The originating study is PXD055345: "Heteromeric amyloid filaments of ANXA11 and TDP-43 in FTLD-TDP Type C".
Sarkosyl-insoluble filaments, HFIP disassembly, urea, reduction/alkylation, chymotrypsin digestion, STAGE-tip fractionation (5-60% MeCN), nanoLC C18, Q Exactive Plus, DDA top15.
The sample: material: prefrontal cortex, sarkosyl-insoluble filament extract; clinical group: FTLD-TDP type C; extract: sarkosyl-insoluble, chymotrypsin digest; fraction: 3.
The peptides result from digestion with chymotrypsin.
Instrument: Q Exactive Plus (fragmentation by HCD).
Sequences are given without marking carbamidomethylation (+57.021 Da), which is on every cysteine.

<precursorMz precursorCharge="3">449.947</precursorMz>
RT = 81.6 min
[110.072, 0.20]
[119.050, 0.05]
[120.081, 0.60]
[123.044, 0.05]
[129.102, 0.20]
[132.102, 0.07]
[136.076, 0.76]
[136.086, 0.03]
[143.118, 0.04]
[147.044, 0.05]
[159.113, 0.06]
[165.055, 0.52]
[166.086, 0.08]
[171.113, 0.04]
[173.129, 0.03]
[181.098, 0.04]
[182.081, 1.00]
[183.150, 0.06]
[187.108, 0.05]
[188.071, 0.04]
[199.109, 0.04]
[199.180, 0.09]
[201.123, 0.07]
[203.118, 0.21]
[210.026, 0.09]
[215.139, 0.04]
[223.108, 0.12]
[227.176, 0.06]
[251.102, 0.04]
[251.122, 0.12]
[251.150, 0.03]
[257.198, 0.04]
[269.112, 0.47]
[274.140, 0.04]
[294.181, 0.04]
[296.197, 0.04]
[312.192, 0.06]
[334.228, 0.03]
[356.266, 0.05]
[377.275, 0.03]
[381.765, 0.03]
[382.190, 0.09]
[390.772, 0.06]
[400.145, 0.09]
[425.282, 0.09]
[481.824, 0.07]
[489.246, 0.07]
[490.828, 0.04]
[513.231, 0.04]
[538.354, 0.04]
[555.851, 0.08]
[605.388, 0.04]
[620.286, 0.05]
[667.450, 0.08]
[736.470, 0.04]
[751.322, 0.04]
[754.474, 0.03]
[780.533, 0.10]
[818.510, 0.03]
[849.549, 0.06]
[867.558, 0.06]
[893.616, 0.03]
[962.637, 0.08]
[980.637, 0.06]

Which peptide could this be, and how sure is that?
KKVPTIILSVSY
P(correct): 99%

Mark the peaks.
129.102  b2^2
136.076  imm Y
159.113  internal-SV-CO
171.113  internal-PT-CO
173.129  internal-LS-CO
181.098  internal-PT-H2O
182.081  y1
187.108  internal-SV
199.109  internal-PT
199.180  internal-II-CO
201.123  internal-LS
215.139  internal-TI
227.176  internal-II
251.102  y2-H2O
257.198  b2
269.112  y2
274.140  internal-SVS
294.181  internal-PTI-H2O
312.192  internal-PTI
334.228  b6^2
356.266  b3
381.765  b7-H2O^2
390.772  b7^2
481.824  b9-H2O^2
490.828  b9^2
667.450  b6
780.533  b7
893.616  b8
962.637  b9-H2O

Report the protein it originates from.
Ankyrin repeat and sterile alpha motif domain-containing protein 1B (ANKS1B, Q7Z6G8), residues 1100 to 1111.

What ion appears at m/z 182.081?
You are looking at y1 at m/z 182.081, which corresponds to the last residue (Y), charge 1+.

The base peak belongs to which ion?
The peak at m/z 182.081 is y1: the last residue (Y), charge 1+.